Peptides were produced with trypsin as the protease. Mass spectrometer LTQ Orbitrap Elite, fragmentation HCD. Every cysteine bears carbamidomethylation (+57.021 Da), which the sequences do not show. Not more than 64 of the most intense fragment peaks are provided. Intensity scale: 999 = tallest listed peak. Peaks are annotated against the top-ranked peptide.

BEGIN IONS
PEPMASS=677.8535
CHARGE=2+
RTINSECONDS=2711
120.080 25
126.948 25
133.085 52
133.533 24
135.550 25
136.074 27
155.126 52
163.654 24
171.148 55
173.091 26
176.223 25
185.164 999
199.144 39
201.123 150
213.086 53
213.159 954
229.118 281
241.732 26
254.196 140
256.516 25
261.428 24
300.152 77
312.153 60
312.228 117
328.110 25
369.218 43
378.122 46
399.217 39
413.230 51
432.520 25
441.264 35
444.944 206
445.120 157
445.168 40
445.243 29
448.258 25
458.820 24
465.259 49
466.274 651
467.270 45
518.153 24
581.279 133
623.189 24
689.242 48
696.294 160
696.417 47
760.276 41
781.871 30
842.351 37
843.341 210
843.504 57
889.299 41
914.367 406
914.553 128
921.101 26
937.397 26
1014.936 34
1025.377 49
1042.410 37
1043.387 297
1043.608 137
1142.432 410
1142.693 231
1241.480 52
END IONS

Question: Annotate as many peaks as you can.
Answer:
m/z 155.126: y1 +K(+8.01)
m/z 254.196: y2 +V
m/z 369.218: y3 +D
m/z 466.274: y4 +P
m/z 213.159: b2 +IV
m/z 312.228: b3 +V
m/z 441.264: b4 +E
m/z 448.258: y4-18
m/z 185.164: a2
m/z 171.148: int(VV-28)
m/z 199.144: int(VV)
m/z 201.123: int(VE-28)
m/z 213.086: int(DP)
m/z 229.118: int(VE)
m/z 300.152: int(VEA)
m/z 312.153: int(PDV)
m/z 328.110: int(DDP)
m/z 399.217: int(VVEA)
m/z 120.080: imm. F
m/z 467.270: y4 13C

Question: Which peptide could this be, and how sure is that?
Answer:
1) IVVEAFDDPDVK(+8.01), probability 99%

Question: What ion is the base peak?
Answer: m/z 185.164 = a2; the first 2 residues (IV), charge 1+, minus CO.

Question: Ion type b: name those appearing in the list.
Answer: b2, b3 and b4.